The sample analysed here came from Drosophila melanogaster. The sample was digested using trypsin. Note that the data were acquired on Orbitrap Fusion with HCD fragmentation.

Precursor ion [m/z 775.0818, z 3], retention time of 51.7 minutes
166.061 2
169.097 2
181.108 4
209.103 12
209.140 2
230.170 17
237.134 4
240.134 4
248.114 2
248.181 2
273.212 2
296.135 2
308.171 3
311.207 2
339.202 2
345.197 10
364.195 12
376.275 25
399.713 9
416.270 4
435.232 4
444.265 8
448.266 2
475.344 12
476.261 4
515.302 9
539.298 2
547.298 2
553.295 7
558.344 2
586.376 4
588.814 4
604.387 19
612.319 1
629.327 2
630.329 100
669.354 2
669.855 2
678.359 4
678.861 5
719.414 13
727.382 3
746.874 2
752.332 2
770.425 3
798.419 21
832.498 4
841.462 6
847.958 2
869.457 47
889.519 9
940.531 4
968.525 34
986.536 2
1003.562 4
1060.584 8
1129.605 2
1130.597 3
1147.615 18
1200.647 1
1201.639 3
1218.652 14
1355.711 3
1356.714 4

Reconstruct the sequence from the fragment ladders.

The precursor at m/z 775.0818, charge 3+, has a neutral mass of 2322.224 Da.

Reading from the C-terminal end, the y series starts at water plus a proton (19.018):
y1 376.275: +357.257 = K(+229.16)
y2 475.344: +99.069 = V
y3 604.387: +129.043 = E
y4 719.414: +115.027 = D
y5 832.498: +113.084 = L/I
y6 889.519: +57.021 = G
y7 1003.562: +114.043 = N
y8 1060.584: +57.022 = G
y9 1147.615: +87.031 = S
y10 1218.652: +71.037 = A
y11 1355.711: +137.059 = H
What remains between the final y ion and the whole peptide (MH+)? 967.52 = residues left unassigned

With a proton (1.007) as the starting point, the b ladder from the N-terminus reads:
b1 345.197: +344.190 = D with the terminal +229.16
b2 444.265: +99.068 = V
b3 515.302: +71.037 = A
b4 630.329: +115.027 = D
b5 727.382: +97.053 = P
b6 798.419: +71.037 = A
b7 869.457: +71.038 = A
b8 968.525: +99.068 = V

Record: peptide (tmt)-DVADPAAVHASGNGLDEVK(tmt), matched; mass 2322.222 Da, calculated. Caveat: nothing in these steps tells L from I.

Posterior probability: 0.99
Matched peaks:
| m/z | ion |
|---|---|
| 169.097 | int(PA) |
| 181.108 | int(HA-CO) |
| 209.103 | int(HA) |
| 209.140 | int(VH-CO) |
| 230.170 | cleaved tag |
| 237.134 | int(VH) |
| 240.134 | int(PAA) |
| 296.135 | int(HAS) |
| 308.171 | int(AVH) |
| 339.202 | int(PAAV) |
| 345.197 | b1+ |
| 376.275 | y1+ |
| 416.270 | a2+ |
| 444.265 | b2+ |
| 475.344 | y2+ |
| 476.261 | int(PAAVH) |
| 515.302 | b3+ |
| 547.298 | int(PAAVHA) |
| 553.295 | b9++ |
| 586.376 | y3-H2O+ |
| 588.814 | b10++ |
| 604.387 | y3+ |
| 612.319 | b4-H2O+ |
| 630.329 | b4+ |
| 669.354 | y11-H2O++ |
| 669.855 | y11-H2O++ isotope |
| 678.359 | y11++ |
| 678.861 | y11++ isotope |
| 719.414 | y4+ |
| 727.382 | b5+ |
| 770.425 | a6+ |
| 798.419 | b6+ |
| 832.498 | y5+ |
| 841.462 | a7+ |
| 869.457 | b7+ |
| 889.519 | y6+ |
| 940.531 | a8+ |
| 968.525 | b8+ |
| 986.536 | y7-NH3+ |
| 1003.562 | y7+ |
| 1060.584 | y8+ |
| 1129.605 | y9-H2O+ |
| 1130.597 | y9-NH3+ |
| 1147.615 | y9+ |
| 1200.647 | y10-H2O+ |
| 1218.652 | y10+ |
| 1355.711 | y11+ |
| 1356.714 | y11+ isotope |